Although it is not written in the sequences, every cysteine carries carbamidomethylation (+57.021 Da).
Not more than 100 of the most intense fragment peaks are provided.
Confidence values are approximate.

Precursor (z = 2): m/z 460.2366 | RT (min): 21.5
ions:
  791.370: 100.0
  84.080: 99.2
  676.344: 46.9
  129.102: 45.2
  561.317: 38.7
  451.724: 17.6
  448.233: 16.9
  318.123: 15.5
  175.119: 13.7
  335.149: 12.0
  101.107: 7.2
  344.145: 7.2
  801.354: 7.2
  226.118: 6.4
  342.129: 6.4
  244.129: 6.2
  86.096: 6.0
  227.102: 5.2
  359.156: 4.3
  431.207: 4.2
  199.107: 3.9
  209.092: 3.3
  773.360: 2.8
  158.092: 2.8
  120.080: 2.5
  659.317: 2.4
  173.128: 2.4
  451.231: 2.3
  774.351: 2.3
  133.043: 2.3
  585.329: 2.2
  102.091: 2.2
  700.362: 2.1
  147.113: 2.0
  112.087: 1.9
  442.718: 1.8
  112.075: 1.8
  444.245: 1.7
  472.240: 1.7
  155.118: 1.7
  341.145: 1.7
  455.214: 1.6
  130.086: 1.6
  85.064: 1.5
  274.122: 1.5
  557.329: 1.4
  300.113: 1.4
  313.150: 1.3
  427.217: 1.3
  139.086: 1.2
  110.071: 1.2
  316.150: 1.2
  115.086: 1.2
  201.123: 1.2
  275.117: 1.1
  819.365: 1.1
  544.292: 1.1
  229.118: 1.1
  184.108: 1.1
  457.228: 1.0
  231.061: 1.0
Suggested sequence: KDDLICR (almost certain)
Elemental formula: C37H66N12O13S
Calculated monoisotopic mass: 918.4593 Da
Mass error: -0.7 ppm
Intensity explained: 83%
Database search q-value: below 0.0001
Order taken from the database: none
Assigned peaks: 791.370 y6, 84.080 Imm-K-NH3, 676.344 y5, 561.317 y4, 451.724 precursor-NH3 2+, 448.233 y3, 318.123 y2-NH3, 175.119 y1, 335.149 y2, 101.107 a1, 344.145 int. DDL, 226.118 b2-H2O, 342.129 b3-NH3, 244.129 b2, 86.096 Imm-L/I, 227.102 b2-NH3, 359.156 b3, 431.207 y3-NH3, 773.360 y6-H2O, 158.092 y1-NH3, 659.317 y5-NH3, 451.231 precursor-H2O 2+, 774.351 y6-NH3, 133.043 Imm-C(cam), 585.329 b5, 112.087 Imm-R-NH3, 444.245 a4, 472.240 b4, 341.145 b3-H2O, 455.214 b4-NH3, 274.122 int. IC, 557.329 a5, 201.123 int. DL-CO, 544.292 y4-NH3, 229.118 int. DL, 457.228 int. DDLI, 231.061 int. DD

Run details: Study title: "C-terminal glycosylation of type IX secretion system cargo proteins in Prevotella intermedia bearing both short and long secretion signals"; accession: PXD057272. The analysed material came from Prevotella intermedia ATCC 25611 = DSM 20706. Proteins were digested with trypsin. Measurements were performed with Orbitrap Fusion Lumos as the instrument.